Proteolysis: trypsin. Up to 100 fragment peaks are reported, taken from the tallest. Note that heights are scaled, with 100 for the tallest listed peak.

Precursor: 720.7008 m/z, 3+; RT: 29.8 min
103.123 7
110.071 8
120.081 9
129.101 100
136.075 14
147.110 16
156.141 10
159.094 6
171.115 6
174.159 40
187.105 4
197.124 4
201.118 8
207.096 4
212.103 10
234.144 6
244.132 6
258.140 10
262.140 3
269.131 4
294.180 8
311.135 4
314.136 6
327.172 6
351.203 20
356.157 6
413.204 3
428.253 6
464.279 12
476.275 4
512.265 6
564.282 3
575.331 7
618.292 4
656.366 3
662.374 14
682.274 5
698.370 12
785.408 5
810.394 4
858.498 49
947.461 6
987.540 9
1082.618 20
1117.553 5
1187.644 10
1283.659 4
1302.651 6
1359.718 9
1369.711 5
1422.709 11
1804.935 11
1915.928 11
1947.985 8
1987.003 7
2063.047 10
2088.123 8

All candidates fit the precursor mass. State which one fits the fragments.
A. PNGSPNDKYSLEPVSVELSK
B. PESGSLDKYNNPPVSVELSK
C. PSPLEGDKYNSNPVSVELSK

Answer: A (PNGSPNDKYSLEPVSVELSK). Looking at matched b and y ions, we get 12 for A, 7 for B and 6 for C.

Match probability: 99%
Annotation: y1-H2O (129.101) | y8 (858.498) | y10-H2O (1082.618) | imm(Y) (136.075) | y6 (662.374) | y16 (1804.935) | y19 (2063.047) | y11 (1187.644) | b2 (212.103) | y9 (987.540) | y5 (575.331) | y2 (234.144) | b4 (356.157) | b7 (682.274) | y4 (476.275) | PNDKY internal (618.292) | EPVS internal (413.204)